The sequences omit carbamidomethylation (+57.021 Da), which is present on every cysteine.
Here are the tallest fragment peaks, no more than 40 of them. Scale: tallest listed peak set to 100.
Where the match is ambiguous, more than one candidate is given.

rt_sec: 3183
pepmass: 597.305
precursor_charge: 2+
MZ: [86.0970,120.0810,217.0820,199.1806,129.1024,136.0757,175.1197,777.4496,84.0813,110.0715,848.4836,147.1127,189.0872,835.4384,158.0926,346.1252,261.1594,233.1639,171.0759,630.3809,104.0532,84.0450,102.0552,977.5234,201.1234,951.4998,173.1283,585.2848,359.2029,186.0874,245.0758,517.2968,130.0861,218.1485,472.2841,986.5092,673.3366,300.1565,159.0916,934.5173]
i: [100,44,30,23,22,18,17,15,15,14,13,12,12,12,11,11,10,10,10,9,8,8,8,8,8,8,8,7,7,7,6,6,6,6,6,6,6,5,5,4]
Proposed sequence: TDEAFLDAIAK, probability 0.99
Modifications: none; Chemical formula: C53H84N12O19; Explained intensity: 68%; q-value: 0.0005; Organism: Frankia alni; Order not fixed by the main ion series: T1-D2, D7-I9
Ions assigned: L/I immonium = 86.10, F immonium = 120.08, b2 = 217.08, y1-H2O = 129.10, y7 = 777.45, K-NH3 immonium = 84.08, y8 = 848.48, y1 = 147.11, a2 = 189.09, b3 = 346.13, internal FL = 261.16, internal FL-CO = 233.16, y6 = 630.38, E-H2O immonium = 84.05, E immonium = 102.06, y9 = 977.52, y2-NH3 = 201.12, internal DE = 245.08, y5 = 517.30, y1-NH3 = 130.09, y2 = 218.15, internal LDA = 300.16

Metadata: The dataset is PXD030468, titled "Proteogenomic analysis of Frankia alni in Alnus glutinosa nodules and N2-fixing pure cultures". The sample was obtained from Frankia alni. Sample details: strain: ACN14a. The digestion used trypsin. Analysis was carried out on Q Exactive HF.